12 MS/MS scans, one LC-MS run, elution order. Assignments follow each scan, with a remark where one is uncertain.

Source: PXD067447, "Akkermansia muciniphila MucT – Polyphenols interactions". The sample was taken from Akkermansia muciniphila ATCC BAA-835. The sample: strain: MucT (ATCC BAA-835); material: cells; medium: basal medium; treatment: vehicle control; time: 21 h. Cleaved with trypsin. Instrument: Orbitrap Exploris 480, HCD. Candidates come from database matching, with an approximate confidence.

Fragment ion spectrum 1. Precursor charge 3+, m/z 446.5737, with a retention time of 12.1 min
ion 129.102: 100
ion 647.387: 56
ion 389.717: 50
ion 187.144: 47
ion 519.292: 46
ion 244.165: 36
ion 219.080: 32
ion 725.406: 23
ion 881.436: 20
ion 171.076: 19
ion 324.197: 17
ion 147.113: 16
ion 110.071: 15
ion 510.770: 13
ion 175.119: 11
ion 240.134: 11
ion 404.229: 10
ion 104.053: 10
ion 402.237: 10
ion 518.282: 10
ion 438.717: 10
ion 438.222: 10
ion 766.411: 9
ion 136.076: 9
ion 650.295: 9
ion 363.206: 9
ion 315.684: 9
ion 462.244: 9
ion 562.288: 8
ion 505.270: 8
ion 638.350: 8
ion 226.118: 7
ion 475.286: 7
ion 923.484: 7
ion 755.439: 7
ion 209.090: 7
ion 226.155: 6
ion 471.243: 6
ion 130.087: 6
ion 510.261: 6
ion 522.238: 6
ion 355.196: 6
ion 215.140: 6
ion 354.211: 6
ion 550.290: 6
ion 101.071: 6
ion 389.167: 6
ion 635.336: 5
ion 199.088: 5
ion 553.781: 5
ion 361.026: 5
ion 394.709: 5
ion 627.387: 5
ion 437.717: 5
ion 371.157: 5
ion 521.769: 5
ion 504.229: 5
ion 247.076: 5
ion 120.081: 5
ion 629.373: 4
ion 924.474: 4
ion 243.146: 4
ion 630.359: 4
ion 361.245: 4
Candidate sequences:
1. TINKN(+0.98)GAYNTLK	99%
Modified residues: deamidation on N5; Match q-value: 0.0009; Measured neutral mass: 1336.699 Da
Ion assignments:
m/z 129.102: y1-H2O
m/z 187.144: a2
m/z 881.436: y8
m/z 147.113: y1
m/z 766.411: y7
m/z 136.076: Y immonium
m/z 562.288: y10^2+
m/z 505.270: y9^2+
m/z 638.350: y5
m/z 475.286: y4
m/z 130.087: y1-NH3
m/z 355.196: y6^2+
m/z 215.140: b2
m/z 553.781: y10-NH3^2+
m/z 361.245: y3

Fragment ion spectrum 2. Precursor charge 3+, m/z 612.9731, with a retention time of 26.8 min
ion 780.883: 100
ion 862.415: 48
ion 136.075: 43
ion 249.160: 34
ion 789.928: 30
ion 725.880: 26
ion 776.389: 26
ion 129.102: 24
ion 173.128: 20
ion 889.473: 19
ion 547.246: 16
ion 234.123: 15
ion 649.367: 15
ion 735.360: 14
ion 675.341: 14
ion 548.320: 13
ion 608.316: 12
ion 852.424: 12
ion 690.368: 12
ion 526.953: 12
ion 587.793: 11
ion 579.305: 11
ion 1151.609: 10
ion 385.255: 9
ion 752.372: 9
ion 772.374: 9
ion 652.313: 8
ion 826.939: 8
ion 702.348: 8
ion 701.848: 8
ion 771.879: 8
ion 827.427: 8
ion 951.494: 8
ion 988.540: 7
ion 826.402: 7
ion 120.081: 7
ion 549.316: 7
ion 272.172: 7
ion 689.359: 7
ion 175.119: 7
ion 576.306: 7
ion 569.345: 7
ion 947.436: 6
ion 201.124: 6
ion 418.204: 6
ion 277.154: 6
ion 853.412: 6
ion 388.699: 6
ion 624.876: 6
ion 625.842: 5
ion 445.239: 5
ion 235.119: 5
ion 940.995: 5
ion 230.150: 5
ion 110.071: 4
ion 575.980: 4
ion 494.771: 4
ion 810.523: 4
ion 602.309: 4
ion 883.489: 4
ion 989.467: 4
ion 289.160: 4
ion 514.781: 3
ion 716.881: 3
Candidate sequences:
1. IYGTVEARPDWC(+71.04)ISR	70%
Measured neutral mass: 1835.897 Da
Ion assignments:
m/z 780.883: y13^2+
m/z 862.415: y14^2+
m/z 136.075: Y immonium
m/z 249.160: a2
m/z 173.128: internal-TV-CO
m/z 735.360: y5
m/z 587.793: y9^2+
m/z 752.372: y12^2+
m/z 772.374: y13-NH3^2+
m/z 652.313: y10^2+
m/z 702.348: y11^2+ M+1
m/z 701.848: y11^2+
m/z 771.879: y13-H2O^2+
m/z 175.119: y1
m/z 947.436: y7
m/z 201.124: internal-TV
m/z 277.154: b2
m/z 853.412: y14-H2O^2+

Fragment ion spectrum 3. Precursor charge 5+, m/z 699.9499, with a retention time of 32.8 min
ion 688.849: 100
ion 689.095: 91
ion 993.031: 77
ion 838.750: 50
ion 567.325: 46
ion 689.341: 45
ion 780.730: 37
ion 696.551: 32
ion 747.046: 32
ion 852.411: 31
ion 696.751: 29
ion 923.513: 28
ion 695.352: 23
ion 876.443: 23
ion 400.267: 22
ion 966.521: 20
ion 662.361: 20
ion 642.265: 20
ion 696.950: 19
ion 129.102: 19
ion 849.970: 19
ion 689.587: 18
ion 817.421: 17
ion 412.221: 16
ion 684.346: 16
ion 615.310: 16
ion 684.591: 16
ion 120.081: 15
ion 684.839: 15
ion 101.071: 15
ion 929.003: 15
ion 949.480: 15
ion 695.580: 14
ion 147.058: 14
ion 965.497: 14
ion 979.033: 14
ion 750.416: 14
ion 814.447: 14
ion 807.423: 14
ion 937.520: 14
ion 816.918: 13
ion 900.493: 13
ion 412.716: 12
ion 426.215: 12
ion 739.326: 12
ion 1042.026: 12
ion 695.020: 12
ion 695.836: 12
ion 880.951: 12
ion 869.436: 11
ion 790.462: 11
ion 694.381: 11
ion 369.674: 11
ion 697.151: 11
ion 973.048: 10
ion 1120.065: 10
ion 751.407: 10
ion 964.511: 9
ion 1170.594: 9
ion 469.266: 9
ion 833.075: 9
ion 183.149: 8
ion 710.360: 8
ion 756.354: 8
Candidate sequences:
1. QTADKDPIIC(+71.04)TGVGQHQMFAAQFFKFDKPR	40%
Measured neutral mass: 3494.713 Da
Ion assignments:
m/z 838.750: y21^3+
m/z 780.730: y20^3+
m/z 696.551: p-NH3^5+
m/z 747.046: y19^3+
m/z 852.411: b8-NH3
m/z 696.751: p-NH3^5+ M+1
m/z 695.352: y17^3+ M+1
m/z 876.443: y22^3+
m/z 400.267: y3
m/z 662.361: y5
m/z 642.265: b6-NH3
m/z 696.950: p-NH3^5+ M+2
m/z 817.421: y13^2+ M+1
m/z 120.081: F immonium
m/z 101.071: a1
m/z 949.480: y15^2+
m/z 965.497: b9-NH3
m/z 937.520: y7
m/z 816.918: y13^2+
m/z 426.215: b8-H2O^2+
m/z 739.326: b7-NH3
m/z 1042.026: y17^2+
m/z 695.020: y17^3+
m/z 880.951: y14^2+
m/z 869.436: b8
m/z 790.462: y6
m/z 369.674: b7-H2O^2+
m/z 697.151: p-NH3^5+ M+3
m/z 1120.065: y19^2+
m/z 751.407: y12^2+
m/z 964.511: b9-H2O
m/z 1170.594: y20^2+
m/z 469.266: y7^2+
m/z 756.354: b7

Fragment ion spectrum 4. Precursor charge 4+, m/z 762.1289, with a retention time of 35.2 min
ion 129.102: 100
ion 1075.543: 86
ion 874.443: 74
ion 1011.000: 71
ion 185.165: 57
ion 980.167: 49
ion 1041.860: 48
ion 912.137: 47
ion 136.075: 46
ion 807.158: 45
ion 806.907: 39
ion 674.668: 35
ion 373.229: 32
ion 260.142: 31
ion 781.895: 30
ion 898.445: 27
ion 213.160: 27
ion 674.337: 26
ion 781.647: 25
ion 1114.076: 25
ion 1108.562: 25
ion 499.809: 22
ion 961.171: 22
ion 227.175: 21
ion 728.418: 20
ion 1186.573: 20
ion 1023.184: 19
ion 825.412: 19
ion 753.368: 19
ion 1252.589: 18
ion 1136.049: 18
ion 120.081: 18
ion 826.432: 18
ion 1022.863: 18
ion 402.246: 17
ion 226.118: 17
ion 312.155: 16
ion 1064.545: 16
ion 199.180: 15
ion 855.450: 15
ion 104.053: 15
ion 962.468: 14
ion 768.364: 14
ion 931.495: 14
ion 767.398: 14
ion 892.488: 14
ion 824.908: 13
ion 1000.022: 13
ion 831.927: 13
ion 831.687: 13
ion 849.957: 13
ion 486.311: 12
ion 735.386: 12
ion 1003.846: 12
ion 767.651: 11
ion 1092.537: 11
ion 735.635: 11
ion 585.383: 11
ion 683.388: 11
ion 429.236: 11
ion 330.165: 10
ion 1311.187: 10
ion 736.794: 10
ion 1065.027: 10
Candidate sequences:
1. IVDTLMTSYPQFIANRETMQDEWKK via the M+1 peak	90%
Modified residues: none; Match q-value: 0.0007; Measured neutral mass: 3044.486 Da (M+1 peak)
Ion assignments:
m/z 129.102: y1-H2O
m/z 1011.000: y16^2+
m/z 185.165: a2
m/z 136.075: Y immonium
m/z 674.668: y16^3+ M+1
m/z 898.445: y14^2+
m/z 213.160: b2
m/z 674.337: y16^3+
m/z 1186.573: y19^2+
m/z 825.412: y13^2+ M+1
m/z 1136.049: y18^2+
m/z 120.081: F immonium
m/z 312.155: internal-DTL-H2O
m/z 104.053: M immonium
m/z 962.468: y15^2+
m/z 768.364: y12^2+
m/z 824.908: y13^2+
m/z 1092.537: y17^2+
m/z 429.236: b4
m/z 330.165: internal-DTL

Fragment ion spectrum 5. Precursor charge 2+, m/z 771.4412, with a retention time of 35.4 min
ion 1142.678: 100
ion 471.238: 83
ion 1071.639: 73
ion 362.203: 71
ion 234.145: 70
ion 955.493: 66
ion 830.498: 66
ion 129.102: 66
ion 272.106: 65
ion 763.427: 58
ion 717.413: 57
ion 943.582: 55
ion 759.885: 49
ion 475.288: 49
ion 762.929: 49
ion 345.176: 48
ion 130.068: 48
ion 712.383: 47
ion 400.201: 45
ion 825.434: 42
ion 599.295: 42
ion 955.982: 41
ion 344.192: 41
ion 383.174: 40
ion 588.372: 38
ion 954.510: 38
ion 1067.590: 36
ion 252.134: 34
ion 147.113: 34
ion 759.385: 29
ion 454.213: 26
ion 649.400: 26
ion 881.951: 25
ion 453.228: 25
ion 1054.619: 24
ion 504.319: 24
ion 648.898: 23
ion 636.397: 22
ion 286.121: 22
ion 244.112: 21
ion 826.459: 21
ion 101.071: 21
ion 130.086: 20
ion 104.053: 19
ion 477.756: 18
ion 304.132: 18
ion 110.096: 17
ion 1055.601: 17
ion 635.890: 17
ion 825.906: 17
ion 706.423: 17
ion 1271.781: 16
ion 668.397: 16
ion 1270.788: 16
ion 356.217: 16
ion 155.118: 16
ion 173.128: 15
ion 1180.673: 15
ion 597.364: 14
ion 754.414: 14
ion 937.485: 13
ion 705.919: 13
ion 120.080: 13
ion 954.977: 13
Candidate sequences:
1. (+26.02)-MNKAQLIELIQSK	75%
Measured neutral mass: 1540.868 Da
Ion assignments:
m/z 1142.678: y10
m/z 471.238: b4
m/z 1071.639: y9
m/z 362.203: y3
m/z 234.145: y2
m/z 830.498: y7
m/z 129.102: y1-H2O
m/z 272.106: b2
m/z 763.427: p-NH3^2+ M+1
m/z 717.413: y6
m/z 943.582: y8
m/z 475.288: y4
m/z 762.929: p-NH3^2+
m/z 345.176: y3-NH3
m/z 130.068: a1
m/z 712.383: b6
m/z 400.201: b3
m/z 599.295: b5
m/z 344.192: y3-H2O
m/z 383.174: b3-NH3
m/z 588.372: y5
m/z 954.510: b8
m/z 1067.590: b9
m/z 147.113: y1
m/z 454.213: b4-NH3
m/z 453.228: b4-H2O
m/z 1054.619: y9-NH3
m/z 636.397: y11^2+ M+1
m/z 244.112: a2
m/z 101.071: Q immonium
m/z 130.086: y1-NH3
m/z 104.053: M immonium
m/z 477.756: b8^2+
m/z 635.890: y11^2+
m/z 356.217: internal-LIE
m/z 1180.673: b10
m/z 937.485: b8-NH3

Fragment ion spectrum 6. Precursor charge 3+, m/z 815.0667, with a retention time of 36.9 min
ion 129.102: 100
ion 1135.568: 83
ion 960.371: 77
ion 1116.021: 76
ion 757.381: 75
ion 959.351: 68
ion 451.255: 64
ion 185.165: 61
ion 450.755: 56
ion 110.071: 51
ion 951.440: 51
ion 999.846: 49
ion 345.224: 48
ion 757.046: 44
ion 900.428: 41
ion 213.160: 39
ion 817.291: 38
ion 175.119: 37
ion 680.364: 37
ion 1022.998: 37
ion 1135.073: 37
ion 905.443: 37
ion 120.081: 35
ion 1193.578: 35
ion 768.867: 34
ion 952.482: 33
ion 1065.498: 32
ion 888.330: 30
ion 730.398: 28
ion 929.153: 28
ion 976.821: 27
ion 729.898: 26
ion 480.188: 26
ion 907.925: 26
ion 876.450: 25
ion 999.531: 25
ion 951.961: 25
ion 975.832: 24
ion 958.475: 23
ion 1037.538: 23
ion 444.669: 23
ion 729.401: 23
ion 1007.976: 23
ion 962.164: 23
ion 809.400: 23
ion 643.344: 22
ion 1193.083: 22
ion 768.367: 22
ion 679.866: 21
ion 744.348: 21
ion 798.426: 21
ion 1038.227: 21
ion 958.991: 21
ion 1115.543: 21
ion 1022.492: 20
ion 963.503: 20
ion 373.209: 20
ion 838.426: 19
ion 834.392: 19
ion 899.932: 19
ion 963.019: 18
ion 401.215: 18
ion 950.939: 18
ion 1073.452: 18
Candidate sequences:
1. VLTDLSFMHGEGLHFDELPER via the M+1 peak	85%
Modified residues: none; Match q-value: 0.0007; Measured neutral mass: 2442.178 Da (M+1 peak)
Ion assignments:
m/z 185.165: a2
m/z 110.071: H immonium
m/z 951.440: y16^2+ M+1
m/z 900.428: b16^2+
m/z 213.160: b2
m/z 175.119: y1
m/z 905.443: y7
m/z 120.081: F immonium
m/z 768.867: y13^2+ M+1
m/z 643.344: y5
m/z 768.367: y13^2+
m/z 401.215: y3
m/z 950.939: y16^2+

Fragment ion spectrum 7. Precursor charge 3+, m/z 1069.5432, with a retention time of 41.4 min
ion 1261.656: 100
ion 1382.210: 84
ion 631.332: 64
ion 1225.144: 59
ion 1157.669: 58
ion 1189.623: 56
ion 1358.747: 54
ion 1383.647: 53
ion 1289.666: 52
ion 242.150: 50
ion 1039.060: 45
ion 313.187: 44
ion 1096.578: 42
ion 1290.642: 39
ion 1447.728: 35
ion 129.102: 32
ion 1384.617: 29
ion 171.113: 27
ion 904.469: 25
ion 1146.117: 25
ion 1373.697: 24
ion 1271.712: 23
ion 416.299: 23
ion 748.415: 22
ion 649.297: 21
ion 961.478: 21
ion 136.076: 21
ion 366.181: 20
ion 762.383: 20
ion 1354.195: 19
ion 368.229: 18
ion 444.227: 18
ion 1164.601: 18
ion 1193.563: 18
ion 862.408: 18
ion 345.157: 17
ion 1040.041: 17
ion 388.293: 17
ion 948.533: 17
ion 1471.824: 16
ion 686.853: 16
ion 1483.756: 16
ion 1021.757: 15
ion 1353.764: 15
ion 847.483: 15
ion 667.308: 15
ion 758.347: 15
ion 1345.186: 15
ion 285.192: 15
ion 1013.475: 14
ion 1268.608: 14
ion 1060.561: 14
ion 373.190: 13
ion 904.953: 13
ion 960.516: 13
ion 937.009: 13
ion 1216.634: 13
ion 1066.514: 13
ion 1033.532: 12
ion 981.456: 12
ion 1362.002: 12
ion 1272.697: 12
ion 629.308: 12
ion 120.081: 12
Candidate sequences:
1. VAAAMGQEASVDGFLNGLNSLKEAC(+71.04)GVDKLK	35%
Measured neutral mass: 3205.608 Da
Ion assignments:
m/z 1382.210: y26^2+
m/z 1225.144: y23^2+
m/z 1189.623: y22^2+
m/z 1289.666: y24^2+
m/z 242.150: b3
m/z 1039.060: y19^2+
m/z 313.187: b4
m/z 1096.578: y20^2+
m/z 1447.728: y27^2+
m/z 129.102: y1-H2O
m/z 171.113: b2
m/z 1146.117: y21^2+
m/z 1373.697: y26-NH3^2+
m/z 444.227: b5
m/z 345.157: internal-AAAM
m/z 388.293: y3
m/z 758.347: b8
m/z 1345.186: y25-NH3^2+
m/z 285.192: a4
m/z 937.009: y17^2+
m/z 1216.634: y23-NH3^2+
m/z 1033.532: y9
m/z 629.308: b7
m/z 120.081: F immonium

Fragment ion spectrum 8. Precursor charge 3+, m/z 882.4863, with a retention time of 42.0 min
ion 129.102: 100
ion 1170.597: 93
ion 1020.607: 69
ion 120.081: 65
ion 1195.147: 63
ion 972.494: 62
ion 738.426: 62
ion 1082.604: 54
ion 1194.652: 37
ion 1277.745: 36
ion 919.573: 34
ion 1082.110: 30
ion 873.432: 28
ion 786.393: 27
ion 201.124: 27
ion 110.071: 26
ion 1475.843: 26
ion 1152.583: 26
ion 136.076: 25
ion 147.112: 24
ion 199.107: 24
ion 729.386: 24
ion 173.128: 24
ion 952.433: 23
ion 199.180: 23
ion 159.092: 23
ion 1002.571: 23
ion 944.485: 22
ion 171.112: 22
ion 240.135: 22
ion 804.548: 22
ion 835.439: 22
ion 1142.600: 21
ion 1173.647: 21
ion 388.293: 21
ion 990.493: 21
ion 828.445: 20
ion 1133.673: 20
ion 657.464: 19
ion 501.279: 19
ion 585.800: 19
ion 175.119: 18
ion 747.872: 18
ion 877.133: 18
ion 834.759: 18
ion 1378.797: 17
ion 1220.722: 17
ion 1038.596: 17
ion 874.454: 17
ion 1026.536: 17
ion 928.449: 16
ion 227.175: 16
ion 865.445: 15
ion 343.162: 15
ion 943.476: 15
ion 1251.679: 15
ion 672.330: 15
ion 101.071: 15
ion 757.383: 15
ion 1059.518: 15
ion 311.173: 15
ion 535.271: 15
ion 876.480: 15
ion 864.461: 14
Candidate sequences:
1. GSLN(-17.03)GASFRVPTPTGSLTDFVAVLKK	70%
Measured neutral mass: 2644.437 Da
Ion assignments:
m/z 129.102: y1-H2O
m/z 1170.597: b12
m/z 1020.607: y9
m/z 120.081: F immonium
m/z 1195.147: y23^2+ M+1
m/z 972.494: b10
m/z 738.426: y14^2+
m/z 1082.604: y20^2+ M+1
m/z 1194.652: y23^2+
m/z 1277.745: y12
m/z 919.573: y8
m/z 1082.110: y20^2+
m/z 873.432: b9
m/z 201.124: internal-SL
m/z 1475.843: y14
m/z 1152.583: b12-H2O
m/z 147.112: y1
m/z 199.107: internal-PT
m/z 173.128: internal-SL-CO
m/z 171.112: internal-VA
m/z 240.135: b3-H2O
m/z 1142.600: a12
m/z 388.293: y3
m/z 657.464: y6
m/z 585.800: b12^2+
m/z 747.872: b16-H2O^2+
m/z 1378.797: y13
m/z 1220.722: y11
m/z 1038.596: y19^2+
m/z 343.162: internal-PTGS
m/z 535.271: b11^2+
m/z 876.480: p-H2O^3+

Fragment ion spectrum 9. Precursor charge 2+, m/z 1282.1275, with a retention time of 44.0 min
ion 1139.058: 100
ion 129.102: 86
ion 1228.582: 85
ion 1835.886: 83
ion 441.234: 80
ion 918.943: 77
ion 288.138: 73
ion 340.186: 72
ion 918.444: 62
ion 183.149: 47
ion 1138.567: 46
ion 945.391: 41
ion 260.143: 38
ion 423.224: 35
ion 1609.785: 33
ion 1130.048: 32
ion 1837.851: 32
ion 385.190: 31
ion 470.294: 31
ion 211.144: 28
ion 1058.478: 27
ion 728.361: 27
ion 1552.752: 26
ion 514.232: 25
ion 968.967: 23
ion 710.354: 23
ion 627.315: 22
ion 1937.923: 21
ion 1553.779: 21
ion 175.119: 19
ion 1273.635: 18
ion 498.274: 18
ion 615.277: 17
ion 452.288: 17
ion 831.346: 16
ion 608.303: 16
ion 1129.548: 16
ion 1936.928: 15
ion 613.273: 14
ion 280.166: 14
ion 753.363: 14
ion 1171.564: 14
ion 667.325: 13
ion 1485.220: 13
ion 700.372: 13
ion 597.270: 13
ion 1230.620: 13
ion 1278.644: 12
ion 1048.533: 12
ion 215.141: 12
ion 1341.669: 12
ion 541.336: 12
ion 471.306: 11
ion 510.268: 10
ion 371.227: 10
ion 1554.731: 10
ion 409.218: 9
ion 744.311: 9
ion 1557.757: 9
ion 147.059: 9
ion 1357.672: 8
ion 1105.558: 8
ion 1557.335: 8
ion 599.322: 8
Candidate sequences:
1. IC(+71.04)PIETPEGPNIGLINSMCTYAR	75%
Measured neutral mass: 2562.240 Da
Ion assignments:
m/z 1228.582: y11
m/z 1835.886: y17
m/z 441.234: internal-PIET
m/z 918.943: y17^2+ M+1
m/z 288.138: b2
m/z 340.186: internal-PIE
m/z 918.444: y17^2+
m/z 183.149: internal-PI-CO
m/z 1138.567: y21^2+
m/z 945.391: y8
m/z 260.143: a2
m/z 1609.785: y15
m/z 1130.048: y21-NH3^2+
m/z 385.190: b3
m/z 211.144: internal-PI
m/z 1058.478: y9
m/z 728.361: b6
m/z 1552.752: y14
m/z 514.232: internal-C(+71.04)PIE
m/z 968.967: y18^2+
m/z 710.354: b6-H2O
m/z 627.315: b5
m/z 1937.923: y18 M+1
m/z 175.119: y1
m/z 498.274: b4
m/z 831.346: y7
m/z 608.303: internal-PEGPNI
m/z 1129.548: y21-H2O^2+
m/z 1936.928: y18
m/z 613.273: y5
m/z 1171.564: y10
m/z 667.325: internal-PIETPE
m/z 700.372: a6
m/z 1341.669: y12
m/z 510.268: y4
m/z 409.218: y3
m/z 744.311: y6
m/z 599.322: a5

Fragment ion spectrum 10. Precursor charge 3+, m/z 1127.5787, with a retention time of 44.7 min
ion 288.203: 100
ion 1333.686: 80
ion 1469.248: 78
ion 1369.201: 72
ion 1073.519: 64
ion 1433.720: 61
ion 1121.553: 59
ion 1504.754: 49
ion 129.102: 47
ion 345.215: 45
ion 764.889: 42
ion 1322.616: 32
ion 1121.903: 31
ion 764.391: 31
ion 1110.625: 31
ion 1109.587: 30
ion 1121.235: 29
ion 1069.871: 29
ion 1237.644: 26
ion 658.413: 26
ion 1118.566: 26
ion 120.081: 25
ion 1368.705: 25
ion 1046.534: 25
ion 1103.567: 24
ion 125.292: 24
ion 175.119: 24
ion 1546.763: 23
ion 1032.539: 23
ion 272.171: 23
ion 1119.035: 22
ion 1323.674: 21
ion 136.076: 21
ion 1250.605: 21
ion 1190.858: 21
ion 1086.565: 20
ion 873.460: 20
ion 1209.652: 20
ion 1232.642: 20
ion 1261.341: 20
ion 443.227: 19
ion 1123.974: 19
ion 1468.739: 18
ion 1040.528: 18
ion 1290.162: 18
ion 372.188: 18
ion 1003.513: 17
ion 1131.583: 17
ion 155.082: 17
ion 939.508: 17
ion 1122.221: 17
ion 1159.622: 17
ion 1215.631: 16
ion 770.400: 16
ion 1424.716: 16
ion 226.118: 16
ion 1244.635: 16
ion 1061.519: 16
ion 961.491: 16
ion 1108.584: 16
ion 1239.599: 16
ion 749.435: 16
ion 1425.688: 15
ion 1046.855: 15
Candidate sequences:
1. ATAQAAEASDEDLKTYYN(+0.98)LIRDQLTPPDLR via the M+1 peak	70%
2. ATAQAAEASDEDLKTYYNLIRDQ(+0.98)LTPPDLR via the M+1 peak	20%
Measured neutral mass: 3379.714 Da (M+1 peak)
Ion assignments, assuming the first:
m/z 288.203: y2
m/z 1333.686: y22^2+
m/z 1469.248: y25^2+
m/z 1369.201: y23^2+
m/z 1433.720: y24^2+
m/z 1121.553: p-NH3^3+
m/z 1504.754: y26^2+
m/z 1110.625: y18^2+
m/z 1121.235: p-H2O^3+
m/z 1069.871: y28^3+
m/z 175.119: y1
m/z 1546.763: b28^2+
m/z 136.076: Y immonium
m/z 1232.642: y20^2+
m/z 443.227: b5
m/z 1290.162: y21^2+
m/z 372.188: b4
m/z 155.082: b2-H2O
m/z 939.508: y8
m/z 1159.622: y19-NH3^2+
m/z 1424.716: y24-H2O^2+
m/z 226.118: b3-H2O

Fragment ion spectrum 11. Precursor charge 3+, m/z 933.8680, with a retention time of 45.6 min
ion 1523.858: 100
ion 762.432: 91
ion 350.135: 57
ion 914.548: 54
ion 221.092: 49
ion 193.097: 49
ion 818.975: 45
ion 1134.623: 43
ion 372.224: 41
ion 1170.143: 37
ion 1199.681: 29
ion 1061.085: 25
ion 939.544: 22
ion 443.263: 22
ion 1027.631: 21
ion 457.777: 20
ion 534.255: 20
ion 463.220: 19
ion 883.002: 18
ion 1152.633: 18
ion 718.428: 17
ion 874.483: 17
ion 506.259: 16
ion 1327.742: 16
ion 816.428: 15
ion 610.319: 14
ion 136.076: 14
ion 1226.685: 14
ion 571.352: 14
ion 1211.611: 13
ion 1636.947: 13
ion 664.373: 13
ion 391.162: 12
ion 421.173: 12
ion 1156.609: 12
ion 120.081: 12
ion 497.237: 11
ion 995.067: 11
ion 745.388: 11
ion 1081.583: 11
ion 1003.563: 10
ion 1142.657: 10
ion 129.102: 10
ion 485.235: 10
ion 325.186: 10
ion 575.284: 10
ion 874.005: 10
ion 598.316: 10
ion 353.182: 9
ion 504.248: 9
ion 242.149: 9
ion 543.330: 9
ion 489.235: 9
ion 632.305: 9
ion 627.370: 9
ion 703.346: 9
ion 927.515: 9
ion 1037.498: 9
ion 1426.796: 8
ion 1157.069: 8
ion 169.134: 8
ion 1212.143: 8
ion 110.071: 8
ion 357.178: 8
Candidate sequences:
1. LREGLGIPVGIIHSSLGGSEIAAWLPR via the M+1 peak	30%
2. LREGLGIPVGIIHSSLGGSEIAAWIPR via the M+1 peak	30%
3. LGATPGTVTVRASVKHPGSQKPVSGVIR	15%
Measured neutral mass: 2798.582 Da (M+1 peak)
Ion assignments, assuming the first:
m/z 1156.609: y11
m/z 1081.583: y10-H2O
m/z 927.515: p-H2O^3+
m/z 110.071: H immonium

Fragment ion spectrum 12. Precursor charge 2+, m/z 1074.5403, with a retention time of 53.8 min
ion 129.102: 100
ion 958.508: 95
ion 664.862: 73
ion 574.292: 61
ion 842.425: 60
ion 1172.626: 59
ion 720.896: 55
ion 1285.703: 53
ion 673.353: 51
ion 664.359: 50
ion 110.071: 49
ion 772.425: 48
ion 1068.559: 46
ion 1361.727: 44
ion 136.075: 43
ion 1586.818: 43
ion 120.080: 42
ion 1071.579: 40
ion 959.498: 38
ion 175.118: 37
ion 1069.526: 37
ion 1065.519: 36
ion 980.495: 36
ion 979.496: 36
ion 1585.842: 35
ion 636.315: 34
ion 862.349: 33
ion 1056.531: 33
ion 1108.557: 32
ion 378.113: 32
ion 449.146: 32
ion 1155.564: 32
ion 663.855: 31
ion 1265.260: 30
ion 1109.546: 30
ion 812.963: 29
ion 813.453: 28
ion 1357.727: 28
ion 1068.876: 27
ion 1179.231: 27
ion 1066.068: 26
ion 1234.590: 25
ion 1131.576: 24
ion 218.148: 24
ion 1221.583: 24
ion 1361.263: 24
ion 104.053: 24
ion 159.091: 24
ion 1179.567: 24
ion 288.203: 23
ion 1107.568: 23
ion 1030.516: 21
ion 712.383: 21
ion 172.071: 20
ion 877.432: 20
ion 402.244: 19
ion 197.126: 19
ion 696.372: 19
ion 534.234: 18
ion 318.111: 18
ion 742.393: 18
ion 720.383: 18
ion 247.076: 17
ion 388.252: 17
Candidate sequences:
1. MDMAIDNALTLWVVGDQVR via the M+1 peak	99%
Modified residues: none; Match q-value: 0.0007; Measured neutral mass: 2147.066 Da (M+1 peak)
Ion assignments:
m/z 958.508: y8
m/z 574.292: y5
m/z 1172.626: y10
m/z 1285.703: y11
m/z 673.353: y6
m/z 772.425: y7
m/z 1071.579: y9
m/z 175.118: y1
m/z 1065.519: p-NH3^2+
m/z 1585.842: y14
m/z 862.349: b8
m/z 378.113: b3
m/z 449.146: b4
m/z 104.053: M immonium
m/z 159.091: W immonium
m/z 402.244: y3
m/z 318.111: internal-DMA
m/z 247.076: b2